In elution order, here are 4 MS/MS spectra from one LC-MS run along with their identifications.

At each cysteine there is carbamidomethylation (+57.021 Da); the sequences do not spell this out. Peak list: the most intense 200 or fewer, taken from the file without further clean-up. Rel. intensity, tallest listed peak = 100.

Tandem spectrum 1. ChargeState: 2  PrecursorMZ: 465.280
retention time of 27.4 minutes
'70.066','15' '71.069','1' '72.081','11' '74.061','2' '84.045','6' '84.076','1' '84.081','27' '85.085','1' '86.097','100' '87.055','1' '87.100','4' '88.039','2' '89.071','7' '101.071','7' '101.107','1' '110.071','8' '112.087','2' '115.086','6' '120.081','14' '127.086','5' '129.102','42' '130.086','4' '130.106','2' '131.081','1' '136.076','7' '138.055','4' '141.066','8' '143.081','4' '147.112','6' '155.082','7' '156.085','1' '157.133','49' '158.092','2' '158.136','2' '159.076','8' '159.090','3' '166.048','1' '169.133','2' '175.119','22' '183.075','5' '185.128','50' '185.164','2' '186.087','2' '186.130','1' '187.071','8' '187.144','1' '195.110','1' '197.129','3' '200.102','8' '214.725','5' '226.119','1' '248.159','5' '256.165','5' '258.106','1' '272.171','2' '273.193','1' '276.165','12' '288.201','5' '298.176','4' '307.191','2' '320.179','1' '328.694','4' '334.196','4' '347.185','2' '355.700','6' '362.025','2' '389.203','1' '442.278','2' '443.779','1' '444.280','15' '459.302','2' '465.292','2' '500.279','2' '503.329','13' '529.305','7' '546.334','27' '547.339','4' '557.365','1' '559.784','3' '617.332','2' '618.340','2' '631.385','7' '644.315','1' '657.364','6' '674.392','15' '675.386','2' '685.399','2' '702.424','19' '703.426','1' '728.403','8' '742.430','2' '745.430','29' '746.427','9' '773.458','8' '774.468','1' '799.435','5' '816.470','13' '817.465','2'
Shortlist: {"LAAQSK[Carbamyl]LR": "probable, 90%"}
Cleavages seen: 7 of 7 | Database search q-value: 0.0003
Interpreted peaks: y1 +R 175.119 | y2 +L 288.201 | y3 +K[Carbamyl] 459.302 | y4 +S 546.334 | y5 +Q 674.392 | y6 +A 745.430 | y7 +A 816.470 | b2 +LA 185.128 | b3 +A 256.165 | y1-NH3 158.092 | y3-NH3 442.278 | y4-NH3 529.305 | y5-NH3 657.364 | y5-H2O++ 328.694 | y6-NH3 728.403 | y7-NH3 799.435 | a2 157.133 | internal AA-CO 115.086 | internal AA 143.081 | internal AQ 200.102 | internal QSK[Carbamyl]L 500.279 | imm Q-NH3 84.045 | imm L/I 86.097 | imm Q 101.071 | imm R-NH3 112.087 | imm L/I iso1 87.100 | a2 iso1 158.136 | b2 iso1 186.130 | y4 iso1 547.339 | y6 iso1 746.427

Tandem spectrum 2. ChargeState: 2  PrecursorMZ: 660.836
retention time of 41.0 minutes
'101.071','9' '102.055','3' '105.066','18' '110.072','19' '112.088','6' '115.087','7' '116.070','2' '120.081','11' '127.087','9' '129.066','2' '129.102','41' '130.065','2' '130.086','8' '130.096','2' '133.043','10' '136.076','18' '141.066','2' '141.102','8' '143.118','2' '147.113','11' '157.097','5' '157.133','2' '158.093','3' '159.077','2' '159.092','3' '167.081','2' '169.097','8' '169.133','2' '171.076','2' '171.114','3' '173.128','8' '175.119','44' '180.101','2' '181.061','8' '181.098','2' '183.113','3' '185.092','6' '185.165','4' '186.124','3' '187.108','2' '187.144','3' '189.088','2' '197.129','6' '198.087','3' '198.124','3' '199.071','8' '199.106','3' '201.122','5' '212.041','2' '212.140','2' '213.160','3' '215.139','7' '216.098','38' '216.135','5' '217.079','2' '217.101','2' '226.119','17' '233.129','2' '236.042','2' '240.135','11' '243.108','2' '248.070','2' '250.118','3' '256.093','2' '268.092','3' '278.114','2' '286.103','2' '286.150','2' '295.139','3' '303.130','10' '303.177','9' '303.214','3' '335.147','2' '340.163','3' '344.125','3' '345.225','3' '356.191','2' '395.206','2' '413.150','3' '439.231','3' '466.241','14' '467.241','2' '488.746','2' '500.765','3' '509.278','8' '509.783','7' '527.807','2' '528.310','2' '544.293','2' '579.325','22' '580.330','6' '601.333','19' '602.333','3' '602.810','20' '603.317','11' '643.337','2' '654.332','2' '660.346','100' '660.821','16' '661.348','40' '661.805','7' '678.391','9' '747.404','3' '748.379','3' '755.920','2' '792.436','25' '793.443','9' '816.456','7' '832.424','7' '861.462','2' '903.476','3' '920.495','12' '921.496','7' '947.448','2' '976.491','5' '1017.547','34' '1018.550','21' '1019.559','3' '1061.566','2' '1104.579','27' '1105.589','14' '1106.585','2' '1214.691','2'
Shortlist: {"SQSPQNVLYGAR with an M+1 precursor": "probable, 90%"}
Cleavages seen: 9 of 11 | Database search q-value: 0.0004
Interpreted peaks: y1 +R 175.119 | y3 +GA 303.177 | y4 +Y 466.241 | y5 +L 579.325 | y6 +V 678.391 | y7 +N 792.436 | y8 +Q 920.495 | y9 +P 1017.547 | y9++ 509.278 | y10 +S 1104.579 | b2 +SQ 216.098 | b3 +S 303.130 | y1-NH3 158.093 | y3-NH3 286.150 | y8-NH3 903.476 | y9-NH3++ 500.765 | b2-H2O 198.087 | b2-NH3 199.071 | b3-NH3 286.103 | internal GA 129.066 | internal SP-CO 157.097 | internal SP-H2O 167.081 | internal SP 185.092 | internal VL-CO 185.165 | internal PQ-CO 198.124 | internal VL 213.160 | internal PQ 226.119 | internal QN 243.108 | internal PQN 340.163 | internal PQNV 439.231 | imm Q 101.071 | imm R-NH3 112.088 | imm Y 136.076 | b2 iso1 217.101 | y4 iso1 467.241 | y9++ iso1 509.783 | y5 iso1 580.330 | y7 iso1 793.443 | y8 iso1 921.496 | y9 iso1 1018.550 | y9 iso2 1019.559 | y10 iso1 1105.589 | y10 iso2 1106.585

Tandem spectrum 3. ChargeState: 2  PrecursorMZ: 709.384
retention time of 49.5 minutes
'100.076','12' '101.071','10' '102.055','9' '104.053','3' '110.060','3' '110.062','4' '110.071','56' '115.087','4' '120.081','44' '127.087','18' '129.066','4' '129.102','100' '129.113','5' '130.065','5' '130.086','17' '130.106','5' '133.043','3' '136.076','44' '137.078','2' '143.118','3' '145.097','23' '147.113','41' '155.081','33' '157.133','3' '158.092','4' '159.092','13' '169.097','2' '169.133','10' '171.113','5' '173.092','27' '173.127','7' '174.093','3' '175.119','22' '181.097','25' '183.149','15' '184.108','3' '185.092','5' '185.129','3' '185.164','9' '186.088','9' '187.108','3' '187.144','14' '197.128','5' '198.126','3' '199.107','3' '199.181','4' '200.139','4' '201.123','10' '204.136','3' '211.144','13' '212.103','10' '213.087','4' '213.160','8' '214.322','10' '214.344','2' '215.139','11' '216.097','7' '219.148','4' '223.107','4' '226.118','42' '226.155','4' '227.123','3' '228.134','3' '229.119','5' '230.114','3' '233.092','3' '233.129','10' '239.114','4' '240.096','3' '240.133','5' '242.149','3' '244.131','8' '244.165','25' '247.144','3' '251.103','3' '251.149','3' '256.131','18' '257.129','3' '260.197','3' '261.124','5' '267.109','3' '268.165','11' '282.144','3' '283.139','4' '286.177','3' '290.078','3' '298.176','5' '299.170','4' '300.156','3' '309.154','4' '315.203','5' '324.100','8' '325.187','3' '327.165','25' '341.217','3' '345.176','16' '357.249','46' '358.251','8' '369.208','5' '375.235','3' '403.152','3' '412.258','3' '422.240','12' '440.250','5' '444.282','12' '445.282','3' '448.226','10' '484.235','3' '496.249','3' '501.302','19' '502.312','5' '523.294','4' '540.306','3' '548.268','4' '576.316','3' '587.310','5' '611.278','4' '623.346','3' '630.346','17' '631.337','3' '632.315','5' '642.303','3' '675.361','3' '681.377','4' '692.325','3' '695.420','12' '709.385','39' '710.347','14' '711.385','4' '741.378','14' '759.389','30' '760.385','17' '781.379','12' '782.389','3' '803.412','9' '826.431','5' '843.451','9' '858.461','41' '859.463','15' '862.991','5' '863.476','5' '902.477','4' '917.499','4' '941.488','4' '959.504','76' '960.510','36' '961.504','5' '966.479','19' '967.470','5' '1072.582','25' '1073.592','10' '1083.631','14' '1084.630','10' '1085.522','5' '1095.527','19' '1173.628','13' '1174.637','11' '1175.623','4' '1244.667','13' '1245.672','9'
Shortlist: {"ATATLTVEEGSPLK with an M+1 precursor": "confident, 99%"}
Cleavages seen: 12 of 13 | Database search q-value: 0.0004
Interpreted peaks: y1 +K 147.113 | y2 +L 260.197 | y3 +P 357.249 | y4 +S 444.282 | y5 +G 501.302 | y6 +E 630.346 | y7 +E 759.389 | y8 +V 858.461 | y9 +T 959.504 | y10 +L 1072.582 | y11 +T 1173.628 | y12 +A 1244.667 | b2 +AT 173.092 | b3 +A 244.131 | b4 +T 345.176 | y1-H2O 129.102 | y1-NH3 130.086 | y7-H2O 741.378 | y9-H2O 941.488 | b2-H2O 155.081 | b3-H2O 226.118 | b4-H2O 327.165 | b5-H2O 440.250 | a2 145.097 | internal ATL-H2O 268.165 | internal ATL 286.177 | internal SPL 298.176 | imm E 102.055 | b2 iso1 174.093 | b3-H2O iso1 227.123 | y3 iso1 358.251 | y4 iso1 445.282 | y7 iso1 760.385 | y8 iso1 859.463 | y9 iso1 960.510 | y10 iso1 1073.592 | y11 iso1 1174.637 | y12 iso1 1245.672

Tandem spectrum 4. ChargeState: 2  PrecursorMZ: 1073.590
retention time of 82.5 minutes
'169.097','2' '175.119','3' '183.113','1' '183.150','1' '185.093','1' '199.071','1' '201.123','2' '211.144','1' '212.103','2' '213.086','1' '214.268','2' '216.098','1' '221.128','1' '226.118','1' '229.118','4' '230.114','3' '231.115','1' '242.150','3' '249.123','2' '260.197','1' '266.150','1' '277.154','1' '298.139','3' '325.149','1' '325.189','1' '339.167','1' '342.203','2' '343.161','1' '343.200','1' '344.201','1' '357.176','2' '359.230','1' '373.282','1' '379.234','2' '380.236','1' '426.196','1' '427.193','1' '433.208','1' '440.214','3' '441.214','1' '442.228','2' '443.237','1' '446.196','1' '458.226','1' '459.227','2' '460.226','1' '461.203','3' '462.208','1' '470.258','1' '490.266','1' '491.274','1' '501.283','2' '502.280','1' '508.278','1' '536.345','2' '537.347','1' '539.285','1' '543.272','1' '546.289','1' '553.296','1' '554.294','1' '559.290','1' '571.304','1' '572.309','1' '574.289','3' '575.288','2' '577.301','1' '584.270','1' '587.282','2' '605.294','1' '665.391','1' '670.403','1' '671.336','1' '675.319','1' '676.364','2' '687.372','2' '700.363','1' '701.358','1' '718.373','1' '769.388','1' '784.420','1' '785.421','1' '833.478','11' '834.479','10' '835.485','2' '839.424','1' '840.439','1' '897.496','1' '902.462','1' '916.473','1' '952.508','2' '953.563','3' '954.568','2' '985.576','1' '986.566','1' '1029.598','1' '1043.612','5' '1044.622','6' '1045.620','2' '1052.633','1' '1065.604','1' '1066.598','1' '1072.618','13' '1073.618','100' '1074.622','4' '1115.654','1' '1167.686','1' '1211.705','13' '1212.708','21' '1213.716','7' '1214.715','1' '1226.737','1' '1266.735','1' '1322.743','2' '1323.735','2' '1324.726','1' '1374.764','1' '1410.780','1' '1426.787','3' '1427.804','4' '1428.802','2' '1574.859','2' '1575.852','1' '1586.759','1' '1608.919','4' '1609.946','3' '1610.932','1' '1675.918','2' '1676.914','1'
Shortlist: {"IDLQTFSQPAPIPAEYILK with an M+2 precursor": "confident, 99%"}
Cleavages seen: 12 of 18 | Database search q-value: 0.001
Interpreted peaks: y2 +LK 260.197 | y3 +I 373.282 | y4 +Y 536.345 | y5 +E 665.391 | y7 +PA 833.478 | y9 +PI 1043.612 | y11 +PA 1211.705 | y13 +SQ 1426.787 | b2 +ID 229.118 | b3 +L 342.203 | b4 +Q 470.258 | b5 +T 571.304 | b6 +F 718.373 | y12-NH3 1322.743 | b5-H2O 553.296 | b6-H2O 700.363 | a2 201.123 | internal PAP 266.150 | internal PAE 298.139 | internal LQT-H2O 325.189 | internal LQT 343.200 | internal DLQ 357.176 | internal PAPI 379.234 | internal DLQT 458.226 | internal PAEY 461.203 | internal LQTF 490.266 | internal PIPAE 508.278 | internal PAEYI 574.289 | internal PIPAEY 671.336 | internal PAEYIL 687.372 | internal LQT iso1 344.201 | internal PAPI iso1 380.236 | internal PAEY iso1 462.208 | y4 iso1 537.347 | b5-H2O iso1 554.294 | b5 iso1 572.309 | internal PAEYI iso1 575.288 | y7 iso1 834.479 | y7 iso2 835.485 | y9 iso1 1044.622 | y9 iso2 1045.620 | y11 iso1 1212.708 | y11 iso2 1213.716 | y11 iso3 1214.715 | y12-NH3 iso1 1323.735

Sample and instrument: Material from Dreissena polymorpha was analysed. Proteins run briefly into SDS-PAGE, excised as a single band, trypsin digested; peptides analysed by LC-MS/MS on a Q Exactive HF. Enzyme: trypsin.